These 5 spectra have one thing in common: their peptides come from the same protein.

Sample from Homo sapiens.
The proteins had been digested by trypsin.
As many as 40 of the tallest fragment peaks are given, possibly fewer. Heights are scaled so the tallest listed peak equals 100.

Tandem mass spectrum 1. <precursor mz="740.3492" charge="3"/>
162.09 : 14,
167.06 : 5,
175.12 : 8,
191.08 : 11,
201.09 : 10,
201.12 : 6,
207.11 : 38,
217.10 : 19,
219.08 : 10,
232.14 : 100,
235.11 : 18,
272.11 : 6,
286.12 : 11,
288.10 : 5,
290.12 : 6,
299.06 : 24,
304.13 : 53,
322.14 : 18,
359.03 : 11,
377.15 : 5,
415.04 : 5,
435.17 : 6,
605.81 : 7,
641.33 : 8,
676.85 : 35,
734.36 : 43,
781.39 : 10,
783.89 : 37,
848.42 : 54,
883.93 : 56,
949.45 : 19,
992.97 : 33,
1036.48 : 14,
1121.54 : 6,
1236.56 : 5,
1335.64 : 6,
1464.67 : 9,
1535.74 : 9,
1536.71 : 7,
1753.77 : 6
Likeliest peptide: FSSMAEVDAAMAARPHSIDGR
Assignment confidence: firm
Assignments: 175.12: y1, 232.14: y2, 781.39: y7, 605.81: y11++, 641.33: y12++, 676.85: y13++, 734.36: y14++, 783.89: y15++, 848.42: y16++, 883.93: y17++, 949.45: y18++, 992.97: y19++, 1036.48: y20++, 235.11: b2, 322.14: b3, 217.10: b2-H2O, 304.13: b3-H2O, 435.17: b4-H2O, 207.11: a2, 191.08: SM-CO internal, 201.09: AE internal, 201.12: SI internal, 219.08: SM internal, 272.11: SMA-H2O internal, 290.12: SMA internal, 377.15: SSMA internal

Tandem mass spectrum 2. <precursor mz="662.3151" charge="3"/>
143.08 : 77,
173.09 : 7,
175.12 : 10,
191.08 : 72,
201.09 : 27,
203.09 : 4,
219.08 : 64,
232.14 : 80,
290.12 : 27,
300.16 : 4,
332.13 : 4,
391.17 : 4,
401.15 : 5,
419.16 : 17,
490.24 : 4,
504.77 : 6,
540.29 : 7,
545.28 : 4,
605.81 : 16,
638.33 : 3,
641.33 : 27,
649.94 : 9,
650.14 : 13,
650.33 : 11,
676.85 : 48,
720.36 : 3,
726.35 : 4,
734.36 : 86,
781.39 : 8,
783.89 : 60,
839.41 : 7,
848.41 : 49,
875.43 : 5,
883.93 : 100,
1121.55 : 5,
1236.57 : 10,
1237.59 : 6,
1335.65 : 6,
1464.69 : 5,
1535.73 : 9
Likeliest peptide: SMAEVDAAMAARPHSIDGR
Assignment confidence: firm
Assignments: 175.12: y1, 232.14: y2, 781.39: y7, 504.77: y9++, 540.29: y10++, 605.81: y11++, 641.33: y12++, 676.85: y13++, 734.36: y14++, 783.89: y15++, 848.41: y16++, 883.93: y17++, 219.08: b2, 290.12: b3, 419.16: b4, 1335.65: y13-NH3, 839.41: y16-H2O++, 401.15: b4-H2O, 191.08: a2, 391.17: a4, 143.08: AA internal, 173.09: AE-CO internal, 201.09: AE internal, 203.09: MA internal, 300.16: AEV internal, 332.13: MAE internal

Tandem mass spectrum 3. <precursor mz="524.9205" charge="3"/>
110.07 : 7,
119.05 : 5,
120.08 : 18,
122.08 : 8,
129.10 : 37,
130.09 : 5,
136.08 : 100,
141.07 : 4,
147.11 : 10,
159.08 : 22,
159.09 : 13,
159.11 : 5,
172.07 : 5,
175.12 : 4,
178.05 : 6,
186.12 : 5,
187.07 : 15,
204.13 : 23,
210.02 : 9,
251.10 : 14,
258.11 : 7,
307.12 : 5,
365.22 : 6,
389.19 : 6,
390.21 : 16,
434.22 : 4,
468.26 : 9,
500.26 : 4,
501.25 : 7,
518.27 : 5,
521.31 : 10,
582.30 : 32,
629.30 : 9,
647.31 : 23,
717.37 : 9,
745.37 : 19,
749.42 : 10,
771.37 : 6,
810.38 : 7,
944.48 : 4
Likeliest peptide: ESLRNYYEQWGK
Assignment confidence: firm
Assignments: 147.11: y1, 204.13: y2, 390.21: y3, 518.27: y4, 647.31: y5, 810.38: y6, 129.10: y1-H2O, 130.09: y1-NH3, 186.12: y2-H2O, 500.26: y4-H2O, 501.25: y4-NH3, 629.30: y5-H2O, 468.26: b4-H2O, 582.30: b5-H2O, 745.37: b6-H2O, 258.11: EQ internal, 434.22: RNY internal, 136.08: imm. Y, 159.09: imm. W

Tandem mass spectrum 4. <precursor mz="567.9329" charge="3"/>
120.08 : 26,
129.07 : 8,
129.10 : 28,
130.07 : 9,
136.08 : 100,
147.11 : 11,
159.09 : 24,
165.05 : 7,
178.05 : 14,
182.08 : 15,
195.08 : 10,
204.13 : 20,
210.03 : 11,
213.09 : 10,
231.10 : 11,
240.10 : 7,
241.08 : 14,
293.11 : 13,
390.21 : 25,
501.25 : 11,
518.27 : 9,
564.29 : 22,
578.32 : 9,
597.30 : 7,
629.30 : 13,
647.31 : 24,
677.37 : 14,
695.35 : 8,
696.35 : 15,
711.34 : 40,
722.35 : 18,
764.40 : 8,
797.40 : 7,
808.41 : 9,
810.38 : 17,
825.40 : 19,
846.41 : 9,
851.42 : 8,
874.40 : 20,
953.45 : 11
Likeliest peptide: EESLRNYYEQWGK
Assignment confidence: firm
Assignments: 147.11: y1, 204.13: y2, 390.21: y3, 518.27: y4, 647.31: y5, 810.38: y6, 722.35: y11++, 129.10: y1-H2O, 501.25: y4-NH3, 629.30: y5-H2O, 241.08: b2-H2O, 597.30: b5-H2O, 711.34: b6-H2O, 874.40: b7-H2O, 231.10: a2, 293.11: YE internal, 136.08: imm. Y, 159.09: imm. W

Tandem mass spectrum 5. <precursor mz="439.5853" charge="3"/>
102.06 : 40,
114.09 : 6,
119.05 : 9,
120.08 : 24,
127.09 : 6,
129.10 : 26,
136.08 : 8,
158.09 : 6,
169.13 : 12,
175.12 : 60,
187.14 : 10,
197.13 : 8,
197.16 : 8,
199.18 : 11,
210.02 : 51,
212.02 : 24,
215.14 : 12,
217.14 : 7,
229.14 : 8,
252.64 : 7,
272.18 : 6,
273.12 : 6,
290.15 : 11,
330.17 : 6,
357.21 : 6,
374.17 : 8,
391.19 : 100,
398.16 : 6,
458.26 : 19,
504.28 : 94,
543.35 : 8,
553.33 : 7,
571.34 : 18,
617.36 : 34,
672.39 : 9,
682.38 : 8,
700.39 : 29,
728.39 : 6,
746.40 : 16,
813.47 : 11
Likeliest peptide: KIDTIEIITDR
Assignment confidence: firm
Assignments: 175.12: y1, 290.15: y2, 391.19: y3, 504.28: y4, 252.64: y4++, 617.36: y5, 746.40: y6, 357.21: b3, 458.26: b4, 571.34: b5, 700.39: b6, 813.47: b7, 158.09: y1-NH3, 273.12: y2-NH3, 374.17: y3-NH3, 728.39: y6-H2O, 553.33: b5-H2O, 682.38: b6-H2O, 543.35: a5, 672.39: a6, 187.14: TI-CO internal, 197.13: TI-H2O internal, 215.14: TI internal, 330.17: IDT internal, 102.06: imm. E

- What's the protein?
  Heterogeneous nuclear ribonucleoproteins A2/B1 (HNRNPA2B1, P22626).

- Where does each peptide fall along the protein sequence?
  EESLRNYYEQWGK (34-46), ESLRNYYEQWGK (35-46), FSSMAEVDAAMAARPHSIDGR (69-89), SMAEVDAAMAARPHSIDGR (71-89), KIDTIEIITDR (137-147).

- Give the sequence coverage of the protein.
  Covered residues: 45/353 (13%).